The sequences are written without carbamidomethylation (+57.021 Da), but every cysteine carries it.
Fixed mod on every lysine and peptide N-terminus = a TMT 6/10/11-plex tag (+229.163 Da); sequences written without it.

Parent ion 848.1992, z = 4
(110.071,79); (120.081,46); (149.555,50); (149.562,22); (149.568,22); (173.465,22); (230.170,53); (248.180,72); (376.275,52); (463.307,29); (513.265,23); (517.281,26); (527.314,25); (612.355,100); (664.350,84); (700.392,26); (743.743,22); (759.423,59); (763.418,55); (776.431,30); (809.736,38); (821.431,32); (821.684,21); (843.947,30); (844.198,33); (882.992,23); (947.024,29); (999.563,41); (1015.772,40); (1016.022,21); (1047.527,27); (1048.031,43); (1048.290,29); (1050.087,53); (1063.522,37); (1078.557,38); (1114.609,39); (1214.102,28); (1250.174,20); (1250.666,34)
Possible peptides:
* SEAFVQGDVETGFVDKWRDELFK - 90%
Bonds covered: 10 of 22 | Organism: Chaetomium thermophilum | Observed mass: 3388.768 Da | Stretches of unproven order: S1-A3, G7-D8, G12-D15, K16-F22
Matched peaks: 664.350 is b4, 763.418 is b5, 1050.087 is y13²⁺, 230.170 is tag ion, 376.275 is y1, 120.081 is immonium F, 999.563 is y12²⁺, 1114.609 is y14²⁺, 1063.522 is b8, 1250.666 is y17²⁺ 13C, 844.198 is p-NH3⁴⁺ 13C, 843.947 is p-NH3⁴⁺, 776.431 is y15³⁺, 700.392 is y13³⁺, 517.281 is b3, 527.314 is y8³⁺, 1250.174 is y17²⁺

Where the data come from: Derived from Thermochaetoides thermophila. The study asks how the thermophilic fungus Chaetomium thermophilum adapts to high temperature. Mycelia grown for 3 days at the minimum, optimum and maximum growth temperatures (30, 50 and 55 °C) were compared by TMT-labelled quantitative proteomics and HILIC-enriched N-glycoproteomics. The sample: strain: CGMCC 3.17990; material: mycelium; medium: CCM medium; time: 3 days growth; temperature: 30, 50 and 55 °C mixed in one TMT set; fraction: 3. Enzymatic digestion was performed using trypsin. Data were collected with HCD fragmentation on Q Exactive Plus.